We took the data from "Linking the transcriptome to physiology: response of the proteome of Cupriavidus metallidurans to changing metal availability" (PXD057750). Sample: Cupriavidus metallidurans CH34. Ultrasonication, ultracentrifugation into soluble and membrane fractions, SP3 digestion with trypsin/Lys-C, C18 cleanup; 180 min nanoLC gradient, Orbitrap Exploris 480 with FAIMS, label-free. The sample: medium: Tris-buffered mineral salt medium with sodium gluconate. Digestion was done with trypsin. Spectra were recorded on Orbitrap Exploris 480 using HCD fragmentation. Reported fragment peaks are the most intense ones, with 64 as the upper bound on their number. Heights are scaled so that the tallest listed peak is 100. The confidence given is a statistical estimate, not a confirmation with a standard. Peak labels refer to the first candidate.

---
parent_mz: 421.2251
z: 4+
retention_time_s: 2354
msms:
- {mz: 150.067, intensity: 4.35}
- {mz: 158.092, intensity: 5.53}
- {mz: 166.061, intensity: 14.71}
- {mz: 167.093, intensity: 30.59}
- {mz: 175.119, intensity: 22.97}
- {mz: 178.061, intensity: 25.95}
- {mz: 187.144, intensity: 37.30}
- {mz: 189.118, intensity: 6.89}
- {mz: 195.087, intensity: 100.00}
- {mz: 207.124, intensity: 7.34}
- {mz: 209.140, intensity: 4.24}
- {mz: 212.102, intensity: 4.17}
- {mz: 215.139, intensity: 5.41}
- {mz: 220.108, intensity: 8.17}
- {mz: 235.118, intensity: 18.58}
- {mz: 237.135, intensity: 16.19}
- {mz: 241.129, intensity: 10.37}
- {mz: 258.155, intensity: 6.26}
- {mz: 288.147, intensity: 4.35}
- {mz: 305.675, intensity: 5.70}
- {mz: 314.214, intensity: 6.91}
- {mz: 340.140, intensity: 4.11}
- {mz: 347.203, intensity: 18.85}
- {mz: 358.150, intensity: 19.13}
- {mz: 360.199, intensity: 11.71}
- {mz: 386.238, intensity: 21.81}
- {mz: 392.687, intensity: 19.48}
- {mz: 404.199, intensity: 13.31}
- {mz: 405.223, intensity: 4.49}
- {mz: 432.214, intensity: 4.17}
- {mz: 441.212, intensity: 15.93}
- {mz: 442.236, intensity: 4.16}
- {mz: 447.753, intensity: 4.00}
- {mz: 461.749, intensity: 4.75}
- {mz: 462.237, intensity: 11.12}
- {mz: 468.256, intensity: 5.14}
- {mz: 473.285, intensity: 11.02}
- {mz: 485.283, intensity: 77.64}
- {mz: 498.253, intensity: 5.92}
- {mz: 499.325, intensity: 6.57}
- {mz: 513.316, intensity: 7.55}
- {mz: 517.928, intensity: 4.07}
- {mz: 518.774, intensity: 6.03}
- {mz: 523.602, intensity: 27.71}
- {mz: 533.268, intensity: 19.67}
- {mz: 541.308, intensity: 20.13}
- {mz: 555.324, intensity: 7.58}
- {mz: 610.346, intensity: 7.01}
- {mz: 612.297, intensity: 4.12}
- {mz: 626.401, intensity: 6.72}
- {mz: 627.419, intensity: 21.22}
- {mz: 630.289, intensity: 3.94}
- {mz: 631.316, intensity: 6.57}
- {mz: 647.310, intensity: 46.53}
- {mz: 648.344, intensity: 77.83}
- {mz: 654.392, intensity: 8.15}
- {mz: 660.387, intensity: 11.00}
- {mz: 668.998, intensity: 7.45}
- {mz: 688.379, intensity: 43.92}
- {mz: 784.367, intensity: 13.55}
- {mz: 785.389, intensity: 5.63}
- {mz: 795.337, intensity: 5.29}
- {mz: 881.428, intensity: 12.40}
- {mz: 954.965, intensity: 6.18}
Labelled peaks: y1 +R at 175.119, y3 +AT at 347.203, y5 +AD at 533.268, y6 +N at 647.310, y7 +H at 784.367, y7++ at 392.687, y8 +P at 881.428, y8++ at 441.212, y14+++ at 523.602, b2 +LT at 215.139, b5 +RPS at 555.324, b6 +V at 654.392, y1-NH3 at 158.092, y2-H2O at 258.155, y6-NH3 at 630.289, a2 at 187.144, a6 at 626.401
Top hit: LTRPSVFPHNADATR
Probability: 0.99
Runners-up: none in contention
Mods: none
Theoretical neutral mass: 1680.8696 Da
Explained intensity: 28%
Taxon: Cupriavidus metallidurans
Precursor neutral mass: 1680.871 Da
Cleavage: one end was not made by the enzyme